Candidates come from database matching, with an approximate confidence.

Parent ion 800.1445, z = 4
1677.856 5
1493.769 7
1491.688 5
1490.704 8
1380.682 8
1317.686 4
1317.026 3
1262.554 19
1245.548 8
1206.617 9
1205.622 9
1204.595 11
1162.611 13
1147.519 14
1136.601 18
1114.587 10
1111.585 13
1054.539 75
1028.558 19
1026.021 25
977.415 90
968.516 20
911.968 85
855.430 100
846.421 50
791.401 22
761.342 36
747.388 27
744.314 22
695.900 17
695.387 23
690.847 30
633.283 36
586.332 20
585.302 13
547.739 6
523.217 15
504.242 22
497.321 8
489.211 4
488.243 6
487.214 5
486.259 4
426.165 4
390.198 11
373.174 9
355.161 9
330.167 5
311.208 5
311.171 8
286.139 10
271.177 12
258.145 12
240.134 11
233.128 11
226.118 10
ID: GAGLSATIARSEHEISEIIDGLSEQENNEK 0.90
PTMs: none | Elemental formula: C132H217N39O53 | Theoretical neutral mass: 3196.5484 Da | Precursor error: +0.2 ppm | Matched intensity: 69% | Bonds covered: 13 of 29 | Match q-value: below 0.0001 | Source protein: Nuclear receptor corepressor 1 (Ncor1, Q60974) | Protein positions: 366-395 | Protein's organism: Mus musculus | Observed mass: 3196.549 Da | Order not fixed by the main ion series: G1-E12, H13-E14, S16-E17, S23-E24, N28-K30
Annotation: 855.430 [b17^2], 977.415 [y8], 911.968 [b18^2], 1054.539 [b21^2], 846.421 [b17-18^2], 761.342 [y6], 633.283 [y5], 690.847 [b14^2], 747.388 [b15^2], 1026.021 [b20^2], 504.242 [y4], 744.314 [y6-17], 968.516 [b19^2], 1262.554 [y11], 1147.519 [y10], 258.145 [y2-18], 390.198 [y3], 1114.587 [b12], 286.139 [IDG internal], 373.174 [y3-17], 1380.682 [b14], 1493.769 [b15], 487.214 [y4-17], 330.167 [EIS internal], 489.211 [y8^2]

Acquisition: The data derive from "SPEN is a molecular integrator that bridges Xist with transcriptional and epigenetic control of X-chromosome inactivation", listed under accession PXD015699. The biological material was derived from Mus musculus. Sample conditions: material: nuclear extract; extract: GFP-trap immunoprecipitate. Peptides were produced with trypsin as the protease. Spectra were acquired by HCD fragmentation; the instrument was Q Exactive HF-X.